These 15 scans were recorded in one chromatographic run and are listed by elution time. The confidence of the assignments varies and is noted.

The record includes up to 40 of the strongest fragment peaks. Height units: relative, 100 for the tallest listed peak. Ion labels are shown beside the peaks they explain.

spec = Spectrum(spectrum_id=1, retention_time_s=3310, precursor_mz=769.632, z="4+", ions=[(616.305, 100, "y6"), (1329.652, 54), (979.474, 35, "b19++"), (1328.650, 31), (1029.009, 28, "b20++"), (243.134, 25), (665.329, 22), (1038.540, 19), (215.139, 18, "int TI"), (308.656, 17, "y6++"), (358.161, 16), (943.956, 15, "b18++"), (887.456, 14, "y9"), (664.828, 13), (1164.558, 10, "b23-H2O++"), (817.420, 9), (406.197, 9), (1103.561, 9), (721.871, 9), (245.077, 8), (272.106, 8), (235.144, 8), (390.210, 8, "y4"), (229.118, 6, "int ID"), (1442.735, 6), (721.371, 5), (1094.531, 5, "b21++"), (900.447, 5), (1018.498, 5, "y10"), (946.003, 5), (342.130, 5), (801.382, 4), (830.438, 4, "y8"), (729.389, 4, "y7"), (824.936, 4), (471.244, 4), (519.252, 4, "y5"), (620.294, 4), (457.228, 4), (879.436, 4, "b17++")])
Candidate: WVAPHGN(+0.98)GTIDVIHSATEAVMGTIPEGSAR via the M+1 peak (prob. 90%)
Modified residues: deamidation on N7; Chemical formula: C133H208N38O44S; From protein: Aldehyde dehydrogenase family protein (H16_A1919, Q0KAF1); Location: 13-42; Protein's organism: Cupriavidus necator; Measured neutral mass: 3074.499 Da (M+1 peak)

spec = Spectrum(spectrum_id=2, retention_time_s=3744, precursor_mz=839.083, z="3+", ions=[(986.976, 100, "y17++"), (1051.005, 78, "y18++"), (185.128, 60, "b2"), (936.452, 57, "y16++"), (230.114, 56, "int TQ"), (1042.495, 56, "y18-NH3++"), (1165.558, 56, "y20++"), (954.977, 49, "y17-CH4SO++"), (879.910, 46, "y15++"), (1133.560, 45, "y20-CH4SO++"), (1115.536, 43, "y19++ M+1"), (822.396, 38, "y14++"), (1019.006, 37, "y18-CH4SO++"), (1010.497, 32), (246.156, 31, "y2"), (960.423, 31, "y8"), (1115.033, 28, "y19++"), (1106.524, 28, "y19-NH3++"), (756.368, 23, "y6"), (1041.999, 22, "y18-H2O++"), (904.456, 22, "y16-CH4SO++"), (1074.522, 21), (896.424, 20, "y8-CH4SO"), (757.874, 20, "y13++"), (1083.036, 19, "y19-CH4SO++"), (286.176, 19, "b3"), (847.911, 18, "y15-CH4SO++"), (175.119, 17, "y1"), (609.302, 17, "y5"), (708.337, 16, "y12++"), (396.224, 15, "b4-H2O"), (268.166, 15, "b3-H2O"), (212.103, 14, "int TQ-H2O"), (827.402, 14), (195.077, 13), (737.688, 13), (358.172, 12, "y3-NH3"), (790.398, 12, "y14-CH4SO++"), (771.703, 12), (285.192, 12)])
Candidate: ALTQQTLDEVRDALGM(+15.99)FSFEAR via the M+1 peak (prob. 99%)
Modified residues: oxidation on M16; Chemical formula: C108H172N30O37S; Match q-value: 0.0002; From protein: Tryptophan--tRNA ligase (trpS, Q0KEA6); Location: 322-343; Protein's organism: Cupriavidus necator; Measured neutral mass: 2514.227 Da (M+1 peak)

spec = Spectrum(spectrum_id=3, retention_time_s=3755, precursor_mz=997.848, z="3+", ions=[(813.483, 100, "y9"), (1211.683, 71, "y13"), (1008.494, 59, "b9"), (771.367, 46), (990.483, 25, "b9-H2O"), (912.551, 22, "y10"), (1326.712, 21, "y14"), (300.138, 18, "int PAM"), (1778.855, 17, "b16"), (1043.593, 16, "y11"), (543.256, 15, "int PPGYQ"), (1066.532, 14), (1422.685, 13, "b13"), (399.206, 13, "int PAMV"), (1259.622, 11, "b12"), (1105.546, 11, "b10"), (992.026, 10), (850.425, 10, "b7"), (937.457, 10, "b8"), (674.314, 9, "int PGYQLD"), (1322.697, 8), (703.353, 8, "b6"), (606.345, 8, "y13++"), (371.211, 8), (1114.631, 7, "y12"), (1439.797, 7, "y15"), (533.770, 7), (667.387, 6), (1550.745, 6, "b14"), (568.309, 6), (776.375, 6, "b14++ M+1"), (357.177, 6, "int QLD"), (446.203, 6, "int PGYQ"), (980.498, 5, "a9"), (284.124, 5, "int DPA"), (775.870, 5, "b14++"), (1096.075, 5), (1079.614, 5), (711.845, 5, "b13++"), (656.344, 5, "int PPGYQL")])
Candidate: LGFTFHFSAPPGYQLDPAMVPASAAGLVK via the M+2 peak (prob. 99%)
Modified residues: none; Chemical formula: C141H209N33O37S; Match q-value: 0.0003; From protein: Ornithine carbamoyltransferase (argF, Q0K783); Location: 177-205; Protein's organism: Cupriavidus necator; Measured neutral mass: 2990.522 Da (M+2 peak)

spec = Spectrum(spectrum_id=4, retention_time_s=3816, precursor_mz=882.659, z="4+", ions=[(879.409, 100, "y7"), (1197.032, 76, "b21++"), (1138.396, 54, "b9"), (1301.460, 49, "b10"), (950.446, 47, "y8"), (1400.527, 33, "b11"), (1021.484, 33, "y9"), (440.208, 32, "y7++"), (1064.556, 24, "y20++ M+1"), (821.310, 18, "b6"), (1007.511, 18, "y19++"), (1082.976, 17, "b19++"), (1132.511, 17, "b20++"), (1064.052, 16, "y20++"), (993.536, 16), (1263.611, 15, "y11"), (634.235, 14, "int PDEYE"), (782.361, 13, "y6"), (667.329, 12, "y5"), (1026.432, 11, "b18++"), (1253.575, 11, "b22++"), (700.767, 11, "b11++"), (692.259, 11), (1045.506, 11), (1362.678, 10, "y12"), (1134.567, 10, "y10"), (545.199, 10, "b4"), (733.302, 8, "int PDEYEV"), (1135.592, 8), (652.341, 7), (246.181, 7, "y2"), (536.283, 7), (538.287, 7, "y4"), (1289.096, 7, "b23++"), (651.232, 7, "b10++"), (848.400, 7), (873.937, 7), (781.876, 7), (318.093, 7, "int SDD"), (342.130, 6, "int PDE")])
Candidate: HDEYFESDDYVLSSAVGHLVEIAAPDEYEVK via the M+1 peak (prob. 99%)
Modified residues: none; Chemical formula: C158H228N36O56; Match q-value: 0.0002; From protein: DNA topoisomerase (topB, Q0K5G1); Location: 27-57; Protein's organism: Cupriavidus necator; Measured neutral mass: 3526.607 Da (M+1 peak)

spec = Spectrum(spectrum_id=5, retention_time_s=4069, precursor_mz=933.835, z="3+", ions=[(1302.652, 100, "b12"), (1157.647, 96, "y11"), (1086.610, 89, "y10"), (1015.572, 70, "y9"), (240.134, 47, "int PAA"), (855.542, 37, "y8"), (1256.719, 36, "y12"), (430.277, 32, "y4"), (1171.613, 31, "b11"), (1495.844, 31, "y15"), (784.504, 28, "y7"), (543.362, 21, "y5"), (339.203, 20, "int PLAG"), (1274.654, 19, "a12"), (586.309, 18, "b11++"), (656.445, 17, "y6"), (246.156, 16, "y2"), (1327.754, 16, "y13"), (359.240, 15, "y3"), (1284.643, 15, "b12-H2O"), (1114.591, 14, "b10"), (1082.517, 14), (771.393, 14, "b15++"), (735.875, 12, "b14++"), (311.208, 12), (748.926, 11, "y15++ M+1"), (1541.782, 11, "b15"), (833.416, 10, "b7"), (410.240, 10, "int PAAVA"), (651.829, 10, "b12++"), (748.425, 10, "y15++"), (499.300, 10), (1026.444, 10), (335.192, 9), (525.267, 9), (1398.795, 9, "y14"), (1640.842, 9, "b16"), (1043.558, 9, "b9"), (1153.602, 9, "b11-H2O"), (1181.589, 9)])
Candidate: EYVDGRLPLAGMPAAVAAC(+57.02)AQLLALAR via the M+2 peak (prob. 99%)
Modified residues: carbamidomethylation on C19; Chemical formula: C123H205N35O35S2; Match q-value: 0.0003; From protein: Amidase related to nicotinamidase,Isochorismatase family (H16_A2496, Q0K8T7); Location: 33-59; Protein's organism: Cupriavidus necator; Measured neutral mass: 2798.483 Da (M+2 peak)

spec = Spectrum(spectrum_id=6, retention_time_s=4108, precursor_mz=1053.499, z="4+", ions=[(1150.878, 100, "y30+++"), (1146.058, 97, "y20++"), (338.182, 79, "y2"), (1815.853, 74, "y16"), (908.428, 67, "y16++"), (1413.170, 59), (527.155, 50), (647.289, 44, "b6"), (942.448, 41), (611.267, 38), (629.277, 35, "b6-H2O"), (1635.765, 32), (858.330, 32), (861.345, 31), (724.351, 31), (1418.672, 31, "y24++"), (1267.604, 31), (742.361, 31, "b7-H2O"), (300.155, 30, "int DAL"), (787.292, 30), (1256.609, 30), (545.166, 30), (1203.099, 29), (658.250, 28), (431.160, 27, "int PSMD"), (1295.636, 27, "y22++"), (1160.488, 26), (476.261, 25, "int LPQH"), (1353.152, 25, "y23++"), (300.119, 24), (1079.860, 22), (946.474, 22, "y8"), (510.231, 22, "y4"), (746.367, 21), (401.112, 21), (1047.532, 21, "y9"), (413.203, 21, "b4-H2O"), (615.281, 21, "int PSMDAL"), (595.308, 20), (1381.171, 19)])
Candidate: LSETESIPSMDALMDWLPQHIPQEDADLTSIVHGDYR via the M+1 peak (prob. 90%)
Modified residues: none; Chemical formula: C183H281N47O63S2; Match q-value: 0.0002; From protein: Phosphotransferase family protein (H16_A1099, Q0KCN1); Location: 187-223; Protein's organism: Cupriavidus necator; Measured neutral mass: 4209.967 Da (M+1 peak)

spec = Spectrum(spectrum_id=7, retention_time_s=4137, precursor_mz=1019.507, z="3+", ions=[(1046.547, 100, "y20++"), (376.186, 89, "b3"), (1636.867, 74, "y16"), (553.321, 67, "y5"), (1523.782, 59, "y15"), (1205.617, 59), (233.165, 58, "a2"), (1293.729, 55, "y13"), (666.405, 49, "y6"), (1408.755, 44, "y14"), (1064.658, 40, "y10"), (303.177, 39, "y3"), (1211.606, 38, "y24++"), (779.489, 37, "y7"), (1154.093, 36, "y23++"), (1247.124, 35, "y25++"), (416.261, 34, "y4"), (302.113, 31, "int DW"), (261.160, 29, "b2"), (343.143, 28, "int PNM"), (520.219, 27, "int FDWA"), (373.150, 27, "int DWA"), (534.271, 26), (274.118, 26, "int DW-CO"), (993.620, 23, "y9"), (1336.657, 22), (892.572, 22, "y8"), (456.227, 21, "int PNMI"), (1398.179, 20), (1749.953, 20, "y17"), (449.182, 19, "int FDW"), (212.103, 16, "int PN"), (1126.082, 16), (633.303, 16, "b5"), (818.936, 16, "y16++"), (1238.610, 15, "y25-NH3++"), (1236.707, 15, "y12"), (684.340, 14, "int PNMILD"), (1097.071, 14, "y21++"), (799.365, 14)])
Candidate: IFDWADGGTPNMILDDGGDATLLLHLGAR via the M+2 peak (prob. 99%)
Modified residues: none; Chemical formula: C135H208N36O43S; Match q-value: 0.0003; From protein: Adenosylhomocysteinase (ahcY, Q0KF25); Location: 121-149; Protein's organism: Cupriavidus necator; Measured neutral mass: 3055.499 Da (M+2 peak)

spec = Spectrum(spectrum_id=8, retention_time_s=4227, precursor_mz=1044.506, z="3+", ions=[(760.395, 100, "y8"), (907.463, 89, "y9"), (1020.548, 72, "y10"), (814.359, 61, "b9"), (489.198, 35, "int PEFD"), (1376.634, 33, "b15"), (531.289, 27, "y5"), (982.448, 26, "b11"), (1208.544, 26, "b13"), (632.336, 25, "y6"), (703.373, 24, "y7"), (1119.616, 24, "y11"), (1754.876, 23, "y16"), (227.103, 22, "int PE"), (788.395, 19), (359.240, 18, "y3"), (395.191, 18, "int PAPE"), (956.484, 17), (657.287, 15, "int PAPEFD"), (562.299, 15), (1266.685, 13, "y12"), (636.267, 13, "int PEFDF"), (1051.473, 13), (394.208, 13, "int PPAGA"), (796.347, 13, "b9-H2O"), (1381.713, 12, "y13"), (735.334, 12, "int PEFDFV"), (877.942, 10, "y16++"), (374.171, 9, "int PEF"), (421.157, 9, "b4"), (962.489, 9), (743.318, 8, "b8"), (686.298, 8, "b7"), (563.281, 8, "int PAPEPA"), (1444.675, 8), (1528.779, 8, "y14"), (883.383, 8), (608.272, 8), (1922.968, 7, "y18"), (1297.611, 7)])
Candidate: MMASPPAGAPAPEPAPEFDFVLFGATGDLAR via the M+1 peak (prob. 99%)
Modified residues: none; Chemical formula: C142H212N34O42S2; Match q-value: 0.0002; From protein: Glucose-6-phosphate 1-dehydrogenase (zwf2, Q0K136); Location: 1-31; Protein's organism: Cupriavidus necator; Measured neutral mass: 3130.496 Da (M+1 peak)

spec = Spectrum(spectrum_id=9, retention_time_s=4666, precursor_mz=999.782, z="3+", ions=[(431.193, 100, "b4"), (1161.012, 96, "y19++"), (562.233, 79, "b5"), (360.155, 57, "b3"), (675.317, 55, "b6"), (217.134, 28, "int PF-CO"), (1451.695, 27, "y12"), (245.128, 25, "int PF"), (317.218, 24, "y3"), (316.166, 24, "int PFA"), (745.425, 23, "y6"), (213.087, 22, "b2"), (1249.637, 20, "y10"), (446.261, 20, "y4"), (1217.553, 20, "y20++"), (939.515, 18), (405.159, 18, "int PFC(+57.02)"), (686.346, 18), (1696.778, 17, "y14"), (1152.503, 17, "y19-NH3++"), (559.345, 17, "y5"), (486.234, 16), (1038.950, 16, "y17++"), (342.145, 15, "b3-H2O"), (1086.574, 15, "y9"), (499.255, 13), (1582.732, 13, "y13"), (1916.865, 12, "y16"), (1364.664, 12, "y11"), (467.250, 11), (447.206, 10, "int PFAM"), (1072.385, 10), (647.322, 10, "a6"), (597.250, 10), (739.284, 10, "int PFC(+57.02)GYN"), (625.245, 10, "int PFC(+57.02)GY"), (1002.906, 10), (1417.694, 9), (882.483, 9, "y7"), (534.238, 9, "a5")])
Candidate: DPFAMLPFC(+57.02)GYNMSDYFGHWLELGK via the M+2 peak (prob. 99%)
Modified residues: carbamidomethylation on C9; Chemical formula: C140H191N31O37S3; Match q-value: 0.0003; From protein: Phosphoenolpyruvate carboxykinase [GTP] (pepck, Q0K5F4); Location: 471-495; Protein's organism: Cupriavidus necator; Measured neutral mass: 2996.324 Da (M+2 peak)

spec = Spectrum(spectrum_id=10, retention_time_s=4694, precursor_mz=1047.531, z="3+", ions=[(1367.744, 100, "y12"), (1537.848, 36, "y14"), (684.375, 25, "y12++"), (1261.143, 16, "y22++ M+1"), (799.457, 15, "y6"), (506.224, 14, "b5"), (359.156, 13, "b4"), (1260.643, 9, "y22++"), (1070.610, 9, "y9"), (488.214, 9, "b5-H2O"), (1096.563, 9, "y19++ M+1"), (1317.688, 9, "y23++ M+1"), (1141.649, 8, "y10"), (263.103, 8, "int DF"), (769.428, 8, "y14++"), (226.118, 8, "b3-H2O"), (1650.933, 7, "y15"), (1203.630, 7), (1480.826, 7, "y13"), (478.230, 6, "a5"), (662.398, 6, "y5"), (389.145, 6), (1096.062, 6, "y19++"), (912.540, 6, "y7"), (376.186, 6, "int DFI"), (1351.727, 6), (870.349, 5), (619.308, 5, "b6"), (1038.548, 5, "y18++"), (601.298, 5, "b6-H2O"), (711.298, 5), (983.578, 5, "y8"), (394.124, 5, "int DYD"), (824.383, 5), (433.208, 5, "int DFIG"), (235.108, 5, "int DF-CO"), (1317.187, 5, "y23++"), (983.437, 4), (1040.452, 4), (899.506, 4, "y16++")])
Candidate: GSVDFIDTLDYDFIGLPEASAIHNFLLR via the M+2 peak (prob. 99%)
Modified residues: none; Chemical formula: C145H216N34O44; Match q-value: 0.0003; From protein: LysR family transcriptional regulator (H16_B1374, Q0K1G1); Location: 181-208; Protein's organism: Cupriavidus necator; Measured neutral mass: 3139.571 Da (M+2 peak)

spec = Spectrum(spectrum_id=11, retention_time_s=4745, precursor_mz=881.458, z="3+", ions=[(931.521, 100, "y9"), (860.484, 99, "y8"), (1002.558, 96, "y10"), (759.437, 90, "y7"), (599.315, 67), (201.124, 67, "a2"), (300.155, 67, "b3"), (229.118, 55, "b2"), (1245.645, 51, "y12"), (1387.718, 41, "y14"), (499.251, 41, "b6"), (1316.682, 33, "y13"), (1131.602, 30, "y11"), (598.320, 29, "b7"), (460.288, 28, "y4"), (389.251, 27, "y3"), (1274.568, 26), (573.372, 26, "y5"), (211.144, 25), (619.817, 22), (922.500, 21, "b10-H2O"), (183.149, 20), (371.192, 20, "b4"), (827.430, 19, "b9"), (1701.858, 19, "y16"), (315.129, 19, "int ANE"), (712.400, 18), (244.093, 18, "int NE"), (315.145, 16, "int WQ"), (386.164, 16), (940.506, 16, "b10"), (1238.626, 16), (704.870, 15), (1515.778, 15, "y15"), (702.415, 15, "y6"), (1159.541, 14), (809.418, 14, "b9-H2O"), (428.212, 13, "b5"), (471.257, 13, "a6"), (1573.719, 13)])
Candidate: DIAAGAVQTIWQAANEAATGELATLR via the M+1 peak (prob. 99%)
Modified residues: none; Chemical formula: C114H185N33O39; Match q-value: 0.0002; Measured neutral mass: 2641.352 Da (M+1 peak)

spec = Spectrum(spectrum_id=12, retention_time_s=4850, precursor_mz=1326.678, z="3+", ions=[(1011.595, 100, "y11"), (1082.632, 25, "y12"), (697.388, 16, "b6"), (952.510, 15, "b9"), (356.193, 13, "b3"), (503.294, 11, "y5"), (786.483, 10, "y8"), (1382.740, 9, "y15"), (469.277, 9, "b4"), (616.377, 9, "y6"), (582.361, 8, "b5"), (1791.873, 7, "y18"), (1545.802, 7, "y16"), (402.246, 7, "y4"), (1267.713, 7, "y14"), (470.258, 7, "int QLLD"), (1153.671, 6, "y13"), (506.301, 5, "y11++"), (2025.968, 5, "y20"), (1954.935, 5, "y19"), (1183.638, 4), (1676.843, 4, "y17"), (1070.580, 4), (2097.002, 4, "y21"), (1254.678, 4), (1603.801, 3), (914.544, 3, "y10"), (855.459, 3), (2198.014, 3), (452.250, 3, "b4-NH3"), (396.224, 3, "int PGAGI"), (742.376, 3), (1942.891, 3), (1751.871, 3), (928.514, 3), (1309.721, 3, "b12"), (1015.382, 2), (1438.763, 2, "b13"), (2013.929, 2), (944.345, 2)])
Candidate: VQQLLDPGTPFLELSQLAAYDMYDNAAPGAGIITGIGR via the M+2 peak (prob. 99%)
Modified residues: none; Chemical formula: C178H279N45O56S; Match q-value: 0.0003; From protein: Carboxyltransferase (H16_A0177, Q0KF92); Location: 60-97; Protein's organism: Cupriavidus necator; Measured neutral mass: 3977.012 Da (M+2 peak)

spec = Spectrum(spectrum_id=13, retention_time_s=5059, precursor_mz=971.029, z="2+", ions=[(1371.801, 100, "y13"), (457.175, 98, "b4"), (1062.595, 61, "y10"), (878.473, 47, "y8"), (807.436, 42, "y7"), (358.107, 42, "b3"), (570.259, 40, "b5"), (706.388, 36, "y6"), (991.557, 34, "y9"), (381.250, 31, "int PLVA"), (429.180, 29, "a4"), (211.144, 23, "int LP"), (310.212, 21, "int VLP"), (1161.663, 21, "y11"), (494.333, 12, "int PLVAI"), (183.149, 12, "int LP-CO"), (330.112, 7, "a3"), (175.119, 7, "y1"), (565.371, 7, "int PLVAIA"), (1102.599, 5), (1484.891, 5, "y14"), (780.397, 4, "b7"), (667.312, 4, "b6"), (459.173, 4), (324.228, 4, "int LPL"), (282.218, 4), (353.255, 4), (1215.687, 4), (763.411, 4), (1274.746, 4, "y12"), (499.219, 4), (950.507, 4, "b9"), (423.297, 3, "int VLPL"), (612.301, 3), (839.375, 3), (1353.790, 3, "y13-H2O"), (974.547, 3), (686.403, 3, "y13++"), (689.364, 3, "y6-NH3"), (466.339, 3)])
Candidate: C(+39.99)DVVLPLVAIATPATYVR (prob. 70%); alternatively something unlisted (prob. 30%)
Measured neutral mass: 1940.043 Da

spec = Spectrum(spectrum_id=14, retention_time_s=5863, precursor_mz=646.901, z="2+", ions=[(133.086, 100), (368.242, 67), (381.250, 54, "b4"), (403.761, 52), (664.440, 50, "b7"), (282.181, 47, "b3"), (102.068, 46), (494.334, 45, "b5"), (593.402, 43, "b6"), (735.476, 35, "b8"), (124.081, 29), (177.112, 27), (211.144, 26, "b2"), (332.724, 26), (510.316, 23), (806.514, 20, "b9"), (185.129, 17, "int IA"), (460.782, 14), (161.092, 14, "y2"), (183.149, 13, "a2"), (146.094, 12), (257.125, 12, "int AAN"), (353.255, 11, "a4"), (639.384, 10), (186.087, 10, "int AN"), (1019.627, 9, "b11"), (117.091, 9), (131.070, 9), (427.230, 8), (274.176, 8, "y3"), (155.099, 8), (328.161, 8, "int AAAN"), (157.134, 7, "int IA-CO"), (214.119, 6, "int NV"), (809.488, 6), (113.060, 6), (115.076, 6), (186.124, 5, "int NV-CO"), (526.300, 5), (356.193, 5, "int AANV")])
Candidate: (+26.02)-IAAVIVAAANVIAA (prob. 85%); alternatively something unlisted (prob. 15%)
Modified residues: an acetaldehyde adduct on the N-terminus; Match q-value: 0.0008; From protein: Alkyl hydroperoxide reductase AhpD (ahpD, Q0KBM7); Location: 159-172; Protein's organism: Cupriavidus necator; Measured neutral mass: 1291.787 Da

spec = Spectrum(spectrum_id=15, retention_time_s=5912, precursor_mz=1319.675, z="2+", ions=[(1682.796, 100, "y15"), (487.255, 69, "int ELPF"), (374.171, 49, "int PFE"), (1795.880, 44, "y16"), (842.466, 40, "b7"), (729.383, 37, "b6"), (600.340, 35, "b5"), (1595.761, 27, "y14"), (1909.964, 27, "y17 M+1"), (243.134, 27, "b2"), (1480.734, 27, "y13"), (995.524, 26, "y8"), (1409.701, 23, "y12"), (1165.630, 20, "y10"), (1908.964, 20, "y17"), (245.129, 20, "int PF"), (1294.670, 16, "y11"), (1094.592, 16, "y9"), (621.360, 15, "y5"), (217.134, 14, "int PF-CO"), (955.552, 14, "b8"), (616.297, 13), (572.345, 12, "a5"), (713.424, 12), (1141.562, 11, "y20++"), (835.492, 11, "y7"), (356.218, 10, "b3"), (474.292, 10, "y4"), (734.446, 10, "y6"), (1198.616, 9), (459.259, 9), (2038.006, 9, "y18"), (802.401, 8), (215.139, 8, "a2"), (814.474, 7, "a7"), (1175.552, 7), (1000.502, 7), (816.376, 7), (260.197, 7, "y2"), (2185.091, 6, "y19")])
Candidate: LELPFELISDADEAVC(+57.02)TLFDVIK via the M+1 peak (prob. 99%)
Modified residues: carbamidomethylation on C16; Chemical formula: C120H189N25O39S; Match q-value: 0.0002; From protein: thioredoxin-dependent peroxiredoxin (H16_A2269, Q0K9F5); Location: 84-106; Protein's organism: Cupriavidus necator; Measured neutral mass: 2637.335 Da (M+1 peak)

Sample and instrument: Sampled organism(s): Cupriavidus necator H16. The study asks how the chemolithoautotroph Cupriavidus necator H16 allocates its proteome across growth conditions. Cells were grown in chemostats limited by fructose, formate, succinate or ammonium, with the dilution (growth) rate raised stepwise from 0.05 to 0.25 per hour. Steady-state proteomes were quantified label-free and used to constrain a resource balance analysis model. Sample conditions: strain: H16 (DSM 428); genome: GCA_000009285.2; material: whole cells; setting: chemostat steady state; medium: minimal medium, ammonium limitation (fructose carbon source); dilution rate: 0.25 per hour. The sample was digested using trypsin. Fragmentation: HCD; instrument: Q Exactive HF.